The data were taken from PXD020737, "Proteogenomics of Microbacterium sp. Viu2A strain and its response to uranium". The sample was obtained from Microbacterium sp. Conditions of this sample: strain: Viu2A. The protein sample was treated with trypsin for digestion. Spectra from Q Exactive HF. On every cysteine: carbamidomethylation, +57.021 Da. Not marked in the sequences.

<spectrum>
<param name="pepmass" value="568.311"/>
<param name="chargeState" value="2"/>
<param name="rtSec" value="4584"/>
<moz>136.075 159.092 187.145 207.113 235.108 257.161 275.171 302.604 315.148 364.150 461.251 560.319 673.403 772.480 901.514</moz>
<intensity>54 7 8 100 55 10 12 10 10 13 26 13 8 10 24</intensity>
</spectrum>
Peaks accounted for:
275.171: y2
461.251: y3
560.319: y4
673.403: y5
901.514: y7
235.108: b2
364.150: b3
257.161: y2-H2O
207.113: a2
315.148: int(WQ)
136.075: immonium Y
159.092: immonium W
What it could be:
- AYEVLVWQK (secure)
Mods: none
Chemical formula: C55H82N12O14
Calculated mass: 1134.6073 Da
Share of listed intensity explained: 92%
Bond coverage: 6 of 8
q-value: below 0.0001
Precursor neutral mass: 1134.607 Da